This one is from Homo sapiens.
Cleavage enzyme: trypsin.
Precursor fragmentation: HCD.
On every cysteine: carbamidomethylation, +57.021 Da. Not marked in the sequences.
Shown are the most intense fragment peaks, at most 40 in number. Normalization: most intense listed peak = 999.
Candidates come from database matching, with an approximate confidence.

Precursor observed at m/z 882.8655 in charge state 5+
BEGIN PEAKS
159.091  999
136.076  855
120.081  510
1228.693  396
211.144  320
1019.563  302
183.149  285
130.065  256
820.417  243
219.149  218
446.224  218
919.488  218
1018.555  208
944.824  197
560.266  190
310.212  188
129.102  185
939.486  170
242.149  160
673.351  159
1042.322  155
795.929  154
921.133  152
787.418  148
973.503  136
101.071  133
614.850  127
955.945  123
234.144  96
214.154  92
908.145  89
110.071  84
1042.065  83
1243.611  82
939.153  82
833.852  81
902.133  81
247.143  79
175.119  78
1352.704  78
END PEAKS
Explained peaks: y2 234.144, y4 446.224, y5 560.266, y6 673.351, y7 820.417, y8 919.488, y9 1018.555, y11 1228.693, y11²⁺ 614.850, b2 242.149, b14²⁺ 795.929, b24²⁺ 1352.704, b24³⁺ 902.133, b25³⁺ 944.824, y1-H2O 129.102, b14-NH3²⁺ 787.418, a1 101.071, a2 214.154, internal PI-CO 183.149, internal PI 211.144, internal VF-CO 219.149, internal VF 247.143, internal PIV 310.212, immonium H 110.071, immonium F 120.081, immonium Y 136.076, immonium W 159.091, y9 iso1 1019.563
Candidate: QIIDQDKHALLDVTPNAVDRLNYAQWYPIVVFLNPDSK picked at isotope +1 (prob. 0.90)
Molecular formula: C202H310N52O59 | Backbone bonds with an ion: 12 of 37 | Protein match: Tight junction protein 1 (TJP1, Q07157) | Location: 696-733 | Organism: Homo sapiens | Neutral mass: 4409.291 Da (M+1 peak) | Stretches of unproven order: Q1-I2, I3-T14, P15-A24, W26-Y27, P28-I29, P35-D36, S37-K38